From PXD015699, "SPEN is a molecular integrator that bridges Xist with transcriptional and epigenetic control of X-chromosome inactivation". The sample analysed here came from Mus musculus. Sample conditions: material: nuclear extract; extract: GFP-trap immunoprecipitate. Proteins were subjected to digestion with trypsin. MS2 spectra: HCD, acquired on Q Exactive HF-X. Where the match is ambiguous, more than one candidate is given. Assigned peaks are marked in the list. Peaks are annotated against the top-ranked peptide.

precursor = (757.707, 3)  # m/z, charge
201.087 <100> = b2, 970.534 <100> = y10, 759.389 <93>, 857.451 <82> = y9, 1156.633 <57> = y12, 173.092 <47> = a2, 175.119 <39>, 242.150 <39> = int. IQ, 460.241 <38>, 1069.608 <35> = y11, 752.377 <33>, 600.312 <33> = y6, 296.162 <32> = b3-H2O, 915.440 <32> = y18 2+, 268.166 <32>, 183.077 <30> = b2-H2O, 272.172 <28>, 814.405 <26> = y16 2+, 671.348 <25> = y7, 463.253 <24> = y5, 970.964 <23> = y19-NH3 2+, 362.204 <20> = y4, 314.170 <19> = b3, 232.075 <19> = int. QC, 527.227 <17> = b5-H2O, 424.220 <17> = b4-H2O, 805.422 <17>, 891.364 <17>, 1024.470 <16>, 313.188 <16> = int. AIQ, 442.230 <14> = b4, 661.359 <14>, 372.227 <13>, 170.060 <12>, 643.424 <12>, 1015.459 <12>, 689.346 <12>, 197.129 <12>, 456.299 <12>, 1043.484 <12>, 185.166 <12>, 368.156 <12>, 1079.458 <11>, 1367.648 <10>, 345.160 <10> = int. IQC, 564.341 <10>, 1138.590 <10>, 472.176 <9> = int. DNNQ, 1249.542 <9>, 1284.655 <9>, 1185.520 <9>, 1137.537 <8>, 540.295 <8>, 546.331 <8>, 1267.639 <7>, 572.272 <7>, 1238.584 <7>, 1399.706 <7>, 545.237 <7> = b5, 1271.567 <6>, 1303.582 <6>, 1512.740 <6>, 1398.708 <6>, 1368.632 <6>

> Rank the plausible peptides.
{"EAIQCVDNNQSVLVSAHTSAGK": "very high, 99%"}

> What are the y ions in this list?
y4, y5, y6, y7, y9, y10, y11, y12, y16 and y18.